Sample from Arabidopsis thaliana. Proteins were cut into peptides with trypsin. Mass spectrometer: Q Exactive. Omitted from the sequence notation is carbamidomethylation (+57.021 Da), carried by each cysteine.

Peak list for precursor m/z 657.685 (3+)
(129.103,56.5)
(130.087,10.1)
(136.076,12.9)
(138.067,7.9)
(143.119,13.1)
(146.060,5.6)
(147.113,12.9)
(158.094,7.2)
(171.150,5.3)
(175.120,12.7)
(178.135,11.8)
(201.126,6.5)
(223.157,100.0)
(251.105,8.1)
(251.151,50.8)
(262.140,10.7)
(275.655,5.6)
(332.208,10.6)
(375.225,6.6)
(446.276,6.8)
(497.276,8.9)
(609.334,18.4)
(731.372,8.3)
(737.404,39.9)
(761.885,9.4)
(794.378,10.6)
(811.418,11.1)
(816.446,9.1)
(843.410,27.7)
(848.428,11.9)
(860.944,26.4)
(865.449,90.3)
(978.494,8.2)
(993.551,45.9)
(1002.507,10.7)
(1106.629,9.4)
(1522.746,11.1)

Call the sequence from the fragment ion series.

The uncharged mass of the precursor at m/z 657.685 (3+) is 1970.033 Da.

y series (read from the C-terminus; start 19.018, water plus a proton):
y1 175.120: +156.102 = R
y 446.276: +271.156 = an unresolved gap
y 609.334: +163.058 = Y
y 737.404: +128.070 = Q
y 865.449: +128.045 = Q
y 993.551: +128.102 = K
y 1106.629: +113.078 = L/I
y 1522.746: +416.117 = an unresolved gap
Interval from the last y ion to the full peptide (MH+): 448.29 = an unresolved gap

b series read N-terminus first; origin at a proton (1.007):
b2 251.151: +250.144 = a gap that could be H + L/I
b 794.378: +543.227 = an unresolved gap
b 978.494: +184.116 = a gap that could be A + L/I

The complement of y 1522.746 lies 198.15 from b 251.151: perhaps V + V
The complement of y 1522.746 lies 345.08 from b 794.378: an unresolved gap
The complement of y 1106.629 lies 71.04 from b 794.378: A

So far the sequence reads [250.144][198.15][345.08]ALKQQY[271.156]R, with masses in place of the unread parts. Mass does not tell L from I, so L stands for either.

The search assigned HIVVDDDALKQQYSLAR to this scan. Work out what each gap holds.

- HI: calculated 250.143, observed 250.144
- VV: calculated 198.137, observed 198.15
- DDD: calculated 345.081, observed 345.08
- SLA: calculated 271.153, observed 271.156
Calculated mass 1970.022 Da; observed 1970.033 Da.

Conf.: 99%
Peak annotations:
136.076	immonium Y
158.094	y1-17
175.120	y1
201.126	internal-SL
223.157	a2
251.105	internal-YS
251.151	b2
332.208	b3-18
446.276	y4
497.276	y8^2
609.334	y5
737.404	y6
761.885	y13^2
794.378	b7
811.418	y14^2
848.428	y7-17
860.944	y15^2
865.449	y7
978.494	b9
993.551	y8
1106.629	y9
1522.746	y13